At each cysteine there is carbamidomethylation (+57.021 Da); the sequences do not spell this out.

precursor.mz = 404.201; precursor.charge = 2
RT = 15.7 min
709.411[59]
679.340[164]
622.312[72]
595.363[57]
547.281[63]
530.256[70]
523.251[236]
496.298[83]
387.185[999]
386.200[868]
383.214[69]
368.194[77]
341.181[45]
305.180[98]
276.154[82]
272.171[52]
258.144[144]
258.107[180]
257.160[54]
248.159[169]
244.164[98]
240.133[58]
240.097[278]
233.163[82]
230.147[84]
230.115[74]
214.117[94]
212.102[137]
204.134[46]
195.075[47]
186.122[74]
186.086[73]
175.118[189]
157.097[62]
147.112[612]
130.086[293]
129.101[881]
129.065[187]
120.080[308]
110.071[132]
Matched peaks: {"129.065": "b2", "129.101": "y1-H2O", "130.086": "y1-NH3", "147.112": "y1", "186.086": "b3", "214.117": "int GVG", "230.147": "y2-H2O", "248.159": "y2", "523.251": "y5", "679.340": "y7"}
Call: GAGVGSMTK 99%
Elemental formula: C32H58N10O12S
Theoretical neutral mass: 806.3956 Da
Explained intensity: 37%
Backbone bonds with an ion: 5 of 8
Residues whose order the peaks leave open: G1-A2, G5-M7

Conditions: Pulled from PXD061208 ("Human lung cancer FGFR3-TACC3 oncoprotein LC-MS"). Biological source: Homo sapiens. The study looks for interaction partners that may mediate oncogenesis driven by the FGFR3-TACC3 fusion in lung cancer. FLAG immunoprecipitates from A549 cells expressing FGFR3 or one of two FGFR3-TACC3 fusion variants (FTS, FTL) were analysed by label-free quantitative proteomics. The sample: strain: A549; material: cell lysate immunoprecipitate; extract: anti-FLAG immunoprecipitation. The digestion used trypsin. How were the spectra acquired? On Orbitrap Exploris 480, using HCD.